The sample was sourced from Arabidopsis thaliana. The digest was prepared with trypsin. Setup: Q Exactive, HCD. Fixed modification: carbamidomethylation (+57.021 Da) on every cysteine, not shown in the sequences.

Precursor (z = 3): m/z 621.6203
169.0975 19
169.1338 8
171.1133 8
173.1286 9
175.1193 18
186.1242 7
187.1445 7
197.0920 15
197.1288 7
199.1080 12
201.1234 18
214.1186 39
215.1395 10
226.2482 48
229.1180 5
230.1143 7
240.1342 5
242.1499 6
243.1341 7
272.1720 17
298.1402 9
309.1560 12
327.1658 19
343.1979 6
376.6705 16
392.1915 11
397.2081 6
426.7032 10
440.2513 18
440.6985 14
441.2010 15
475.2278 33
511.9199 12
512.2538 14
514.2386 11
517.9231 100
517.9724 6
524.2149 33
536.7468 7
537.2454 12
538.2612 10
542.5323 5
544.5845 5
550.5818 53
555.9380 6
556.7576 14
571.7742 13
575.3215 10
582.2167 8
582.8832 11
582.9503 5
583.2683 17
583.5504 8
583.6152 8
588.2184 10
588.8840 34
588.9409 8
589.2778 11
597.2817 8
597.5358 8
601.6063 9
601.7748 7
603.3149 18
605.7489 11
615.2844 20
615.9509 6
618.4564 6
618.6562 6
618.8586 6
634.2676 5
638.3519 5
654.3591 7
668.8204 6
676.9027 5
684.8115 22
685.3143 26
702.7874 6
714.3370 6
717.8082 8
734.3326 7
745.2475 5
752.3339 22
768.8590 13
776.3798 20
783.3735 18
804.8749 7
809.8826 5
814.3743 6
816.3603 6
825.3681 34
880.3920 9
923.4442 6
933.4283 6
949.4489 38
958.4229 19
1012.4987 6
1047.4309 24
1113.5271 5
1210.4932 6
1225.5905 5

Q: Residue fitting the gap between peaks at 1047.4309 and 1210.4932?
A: The interval measures 163.0623 and matches tyrosine (Y), residue mass 163.0633.

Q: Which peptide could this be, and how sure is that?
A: VNPTQLYPS[Phospho]PATSHDR (prob. 99%)

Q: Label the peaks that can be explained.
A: 175.1193: y(1) | 514.2386: y(4) | 615.2844: y(5) | 783.3735: y(7) | 392.1915: y(7)^2 | 1047.4309: y(9) | 524.2149: y(9)^2 | 1210.4932: y(10) | 605.7489: y(10)^2 | 825.3681: y(14)^2 | 550.5818: y(14)^3 | 214.1186: b(2) | 597.2817: y(5)-H2O | 426.7032: y(8)-H3PO4^2 | 949.4489: y(9)-H3PO4 | 475.2278: y(9)-H3PO4^2 | 556.7576: y(10)-H3PO4^2 | 1225.5905: y(11)-H3PO4 | 717.8082: y(12)-NH3^2 | 776.3798: y(14)-H3PO4^2 | 816.3603: y(14)-H2O^2 | 197.0920: b(2)-NH3 | 186.1242: a(2) | 615.9509: precursor-NH3^3 | 309.1560: internal PTQ-H2O | 327.1658: internal PTQ | 343.1979: internal TQL | 440.2513: internal PTQL | 603.3149: internal PTQLY